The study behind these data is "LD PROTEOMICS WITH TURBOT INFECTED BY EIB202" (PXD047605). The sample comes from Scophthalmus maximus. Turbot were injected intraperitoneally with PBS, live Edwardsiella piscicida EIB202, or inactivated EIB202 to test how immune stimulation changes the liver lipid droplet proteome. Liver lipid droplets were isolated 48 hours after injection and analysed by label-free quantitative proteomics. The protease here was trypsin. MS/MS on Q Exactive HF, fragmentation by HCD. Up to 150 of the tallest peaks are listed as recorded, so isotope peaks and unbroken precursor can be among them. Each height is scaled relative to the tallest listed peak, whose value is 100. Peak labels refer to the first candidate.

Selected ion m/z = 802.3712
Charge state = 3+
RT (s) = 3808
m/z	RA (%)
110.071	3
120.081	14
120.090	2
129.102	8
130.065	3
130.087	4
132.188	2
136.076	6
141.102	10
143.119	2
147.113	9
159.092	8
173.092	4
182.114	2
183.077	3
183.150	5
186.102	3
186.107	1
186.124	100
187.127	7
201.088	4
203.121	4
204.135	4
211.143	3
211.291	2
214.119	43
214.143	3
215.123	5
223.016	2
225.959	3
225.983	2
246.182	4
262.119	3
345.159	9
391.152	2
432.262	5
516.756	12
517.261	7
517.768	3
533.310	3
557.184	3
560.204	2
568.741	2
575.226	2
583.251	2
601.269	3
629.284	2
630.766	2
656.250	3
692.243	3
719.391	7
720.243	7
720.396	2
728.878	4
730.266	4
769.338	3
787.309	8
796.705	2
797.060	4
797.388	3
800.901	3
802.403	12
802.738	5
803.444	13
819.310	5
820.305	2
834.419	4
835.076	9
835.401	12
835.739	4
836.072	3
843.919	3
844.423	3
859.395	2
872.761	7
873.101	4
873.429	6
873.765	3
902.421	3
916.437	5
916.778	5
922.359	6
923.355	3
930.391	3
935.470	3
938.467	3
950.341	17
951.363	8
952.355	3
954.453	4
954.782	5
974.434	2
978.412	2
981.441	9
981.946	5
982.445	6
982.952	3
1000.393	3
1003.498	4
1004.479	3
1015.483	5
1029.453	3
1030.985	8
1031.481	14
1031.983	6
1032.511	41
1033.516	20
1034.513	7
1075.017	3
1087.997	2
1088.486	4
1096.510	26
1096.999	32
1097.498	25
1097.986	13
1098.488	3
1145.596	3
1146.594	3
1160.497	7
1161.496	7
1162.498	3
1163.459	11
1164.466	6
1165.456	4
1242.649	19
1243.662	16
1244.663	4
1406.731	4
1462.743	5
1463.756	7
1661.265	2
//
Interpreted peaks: 186.124 (a2+) | 214.119 (b2+) | 1032.511 (y8+) | 1096.510 (y18++) | 1033.516 (y8+ iso1) | 1242.649 (y10+) | 1243.662 (y10+ iso1) | 1031.481 (y17++ iso1) | 516.756 (y8++) | 1163.459 (b10+) | 345.159 (b3+) | 981.441 (y16++) | 147.113 (y1+) | 159.092 (immonium W) | 1030.985 (y17++) | 129.102 (y1-H2O+) | 1463.756 (y12+ iso1) | 517.261 (y8++ iso1) | 187.127 (a2+ iso1) | 1034.513 (y8+ iso2) | 719.391 (y5+) | 136.076 (immonium Y) | 1164.466 (b10+ iso1) | 982.445 (y16++ iso2) | 1031.983 (y17++ iso2) | 981.946 (y16++ iso1) | 432.262 (y3+) | 183.150 (internal-PL-CO) | 1015.483 (y8-NH3+) | 1462.743 (y12+) | 215.123 (b2+ iso1) | 246.182 (y2+) | 1244.663 (y10+ iso2) | 834.419 (y6+) | 130.087 (y1-NH3+) | 1145.596 (y9+) | 1146.594 (y9+ iso1) | 982.952 (y16++ iso3) | 843.919 (y14++) | 844.423 (y14++ iso1) | 1000.393 (b9+) | 110.071 (immonium H) | 935.470 (y7+) | 533.310 (y4+) | 211.143 (internal-PL) | 1087.997 (y18-NH3++) | 978.412 (b17-H2O++) | 720.396 (y5+ iso1) | 630.766 (b11++) | 796.705 (prec-NH3+++)
Peptide: [+57.0215]-GVMVC[+57.0215]DSHGYPLPTDWTWVK
Match confidence: 0.70